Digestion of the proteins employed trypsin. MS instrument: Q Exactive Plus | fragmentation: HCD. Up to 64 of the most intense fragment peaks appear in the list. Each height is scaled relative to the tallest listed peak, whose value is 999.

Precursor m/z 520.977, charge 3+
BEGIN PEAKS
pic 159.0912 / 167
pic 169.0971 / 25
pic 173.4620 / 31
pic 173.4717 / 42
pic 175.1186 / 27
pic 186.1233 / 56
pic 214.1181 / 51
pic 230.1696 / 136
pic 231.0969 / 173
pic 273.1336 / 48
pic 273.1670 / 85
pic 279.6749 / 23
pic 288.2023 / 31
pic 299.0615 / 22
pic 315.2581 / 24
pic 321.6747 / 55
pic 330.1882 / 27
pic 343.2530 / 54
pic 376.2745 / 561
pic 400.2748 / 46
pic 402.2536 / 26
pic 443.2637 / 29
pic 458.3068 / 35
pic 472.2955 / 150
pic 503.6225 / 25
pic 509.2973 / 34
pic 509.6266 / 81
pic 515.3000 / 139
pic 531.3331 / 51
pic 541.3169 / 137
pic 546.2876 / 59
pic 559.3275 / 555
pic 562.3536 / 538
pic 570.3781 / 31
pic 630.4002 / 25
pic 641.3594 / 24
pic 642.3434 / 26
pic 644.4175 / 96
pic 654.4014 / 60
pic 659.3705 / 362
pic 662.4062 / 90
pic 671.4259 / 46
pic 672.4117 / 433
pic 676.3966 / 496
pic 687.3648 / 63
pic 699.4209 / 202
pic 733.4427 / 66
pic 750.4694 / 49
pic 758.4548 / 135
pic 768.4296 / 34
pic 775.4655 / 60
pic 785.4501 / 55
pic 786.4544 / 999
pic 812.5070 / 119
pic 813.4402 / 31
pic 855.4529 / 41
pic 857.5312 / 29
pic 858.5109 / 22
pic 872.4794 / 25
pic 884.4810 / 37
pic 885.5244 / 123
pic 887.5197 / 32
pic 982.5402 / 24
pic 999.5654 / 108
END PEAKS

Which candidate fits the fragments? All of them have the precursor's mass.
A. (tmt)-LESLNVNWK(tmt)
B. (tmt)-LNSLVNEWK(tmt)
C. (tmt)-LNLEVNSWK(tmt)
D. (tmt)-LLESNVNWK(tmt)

Pick A, (tmt)-LESLNVNWK(tmt).

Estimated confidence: very strong
Ion assignments: 159.0912 [immonium W] | 186.1233 [int NV-CO] | 214.1181 [int NV] | 230.1696 [intact tag] | 273.1670 [y2-NH3^2] | 315.2581 [a1] | 330.1882 [y3-NH3^2] | 343.2530 [b1] | 376.2745 [y1] | 472.2955 [b2] | 515.3000 [precursor-NH3^3] | 531.3331 [a3] | 541.3169 [b3-H2O] | 559.3275 [b3] | 562.3536 [y2] | 644.4175 [a4] | 654.4014 [b4-H2O] | 659.3705 [y3-NH3] | 672.4117 [b4] | 676.3966 [y3] | 758.4548 [a5] | 775.4655 [y4] | 786.4544 [b5] | 857.5312 [a6] | 872.4794 [y5-NH3] | 885.5244 [b6] | 982.5402 [b7-NH3] | 999.5654 [b7]